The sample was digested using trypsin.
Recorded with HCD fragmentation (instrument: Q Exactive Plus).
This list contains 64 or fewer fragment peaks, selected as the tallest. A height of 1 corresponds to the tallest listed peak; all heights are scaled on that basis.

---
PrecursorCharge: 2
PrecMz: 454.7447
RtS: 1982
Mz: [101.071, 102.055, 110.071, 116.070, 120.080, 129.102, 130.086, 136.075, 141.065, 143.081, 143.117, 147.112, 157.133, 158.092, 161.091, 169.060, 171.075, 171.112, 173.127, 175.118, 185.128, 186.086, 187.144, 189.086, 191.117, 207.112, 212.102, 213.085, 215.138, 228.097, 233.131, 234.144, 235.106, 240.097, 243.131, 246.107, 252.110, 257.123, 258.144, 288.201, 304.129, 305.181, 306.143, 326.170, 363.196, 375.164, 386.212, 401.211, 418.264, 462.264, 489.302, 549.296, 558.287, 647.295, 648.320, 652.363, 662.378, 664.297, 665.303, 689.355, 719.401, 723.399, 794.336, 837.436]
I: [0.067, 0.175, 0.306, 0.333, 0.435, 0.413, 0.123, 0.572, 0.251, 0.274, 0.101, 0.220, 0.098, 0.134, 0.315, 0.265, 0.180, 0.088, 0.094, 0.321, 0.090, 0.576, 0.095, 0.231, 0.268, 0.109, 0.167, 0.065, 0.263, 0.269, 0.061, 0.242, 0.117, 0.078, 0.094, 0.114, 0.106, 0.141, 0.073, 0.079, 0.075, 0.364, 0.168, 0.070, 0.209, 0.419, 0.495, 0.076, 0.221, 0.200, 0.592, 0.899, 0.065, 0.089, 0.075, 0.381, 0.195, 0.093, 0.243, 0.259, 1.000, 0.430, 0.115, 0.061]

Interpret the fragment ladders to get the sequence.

Neutral precursor mass: 907.475 Da, from m/z 454.7447 at charge 2+.

y series, C-terminal end first, starting from the mass of water plus a proton (19.018):
y1 147.112: +128.094 = K
y2 234.144: +87.032 = S
y3 305.181: +71.037 = A
y4 418.264: +113.083 = L/I
y5 489.302: +71.038 = A
y6 652.363: +163.061 = Y
y7 723.399: +71.036 = A
y8 837.436: +114.037 = N
Last y -> MH+ (whole peptide): 71.05 = A

Take a proton (1.007) as the start and read the b series from the N-terminus:
b2 186.086: +185.079 = a gap that fits A + N, or G + Q (order open)
b3 257.123: +71.037 = A

Matched to ANAYAIASK, 907.476 Da calc. Telling L from I takes more than these masses.

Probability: 0.99
Peak labels:
129.102 y(1)-H2O
130.086 y(1)-NH3
136.075 immonium Y
147.112 y(1)
158.092 a(2)
169.060 b(2)-NH3
186.086 b(2)
234.144 y(2)
240.097 b(3)-NH3
257.123 b(3)
305.181 y(3)
306.143 internal AYA
418.264 y(4)
489.302 y(5)
652.363 y(6)
723.399 y(7)
837.436 y(8)